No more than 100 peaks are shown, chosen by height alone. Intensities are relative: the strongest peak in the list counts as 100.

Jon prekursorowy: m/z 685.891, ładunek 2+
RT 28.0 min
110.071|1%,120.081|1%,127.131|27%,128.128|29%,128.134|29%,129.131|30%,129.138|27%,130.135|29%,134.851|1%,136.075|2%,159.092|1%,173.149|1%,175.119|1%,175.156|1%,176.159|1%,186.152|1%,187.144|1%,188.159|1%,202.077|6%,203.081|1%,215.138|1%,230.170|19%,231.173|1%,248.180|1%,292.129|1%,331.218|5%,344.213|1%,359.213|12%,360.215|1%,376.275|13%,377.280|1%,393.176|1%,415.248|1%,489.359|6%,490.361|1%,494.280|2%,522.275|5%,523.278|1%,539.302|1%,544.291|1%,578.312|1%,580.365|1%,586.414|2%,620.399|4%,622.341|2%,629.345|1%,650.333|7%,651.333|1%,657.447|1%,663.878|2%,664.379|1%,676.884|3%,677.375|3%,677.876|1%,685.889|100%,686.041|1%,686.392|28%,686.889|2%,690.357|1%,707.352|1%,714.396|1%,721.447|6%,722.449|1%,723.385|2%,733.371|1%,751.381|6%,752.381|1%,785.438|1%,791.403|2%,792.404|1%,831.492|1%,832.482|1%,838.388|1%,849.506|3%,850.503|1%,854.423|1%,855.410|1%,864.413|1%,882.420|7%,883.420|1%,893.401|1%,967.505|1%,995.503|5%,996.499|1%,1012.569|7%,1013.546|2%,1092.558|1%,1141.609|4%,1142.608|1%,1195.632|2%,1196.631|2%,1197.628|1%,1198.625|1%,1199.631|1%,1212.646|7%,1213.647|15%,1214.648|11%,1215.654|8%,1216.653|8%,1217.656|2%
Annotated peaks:
376.28 y1
489.36 y2
620.40 y3
721.45 y4
849.51 y5
1012.57 y6
359.21 b1
522.28 b2
650.33 b3
751.38 b4
882.42 b5
995.50 b6
831.49 y5-H2O
832.48 y5-NH3
733.37 b4-H2O
864.41 b5-H2O
331.22 a1
494.28 a2
622.34 a3
723.39 a4
854.42 a5
967.51 a6
676.88 precursor-H2O++
677.38 precursor-NH3++
685.89 precursor++
292.13 YQ internal
393.18 YQT internal
136.08 Imm-Y
230.17 tag ion
127.13 tag reporter
128.13 tag reporter
128.13 tag reporter
129.13 tag reporter
129.14 tag reporter
130.14 tag reporter
231.17 tag ion iso1
360.22 b1 iso1
377.28 y1 iso1
490.36 y2 iso1
523.28 b2 iso1
651.33 b3 iso1
677.88 precursor-NH3++ iso1
686.39 precursor++ iso1
686.89 precursor++ iso2
722.45 y4 iso1
752.38 b4 iso1
850.50 y5 iso1
883.42 b5 iso1
996.50 b6 iso1
Match: [TMT6plex]-EYQTMLK[TMT6plex]
Match probability: 99%
Molecular formula: C56[13C]8H105N11[15N]2O17S | Explained intensity: 81% | Bond coverage: 6 of 6 | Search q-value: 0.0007 | Precursor neutral mass: 1369.767 Da | Order taken from the database: none

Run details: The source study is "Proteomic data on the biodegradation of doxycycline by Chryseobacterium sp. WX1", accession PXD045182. Organism(s): Chryseobacterium sp. P567. Conditions of this sample: strain: WX1; material: cells; time: 24 h; medium: doxycycline degradation medium. Cleavage enzyme: trypsin. Fragmentation by HCD; spectra measured on Orbitrap Exploris 480.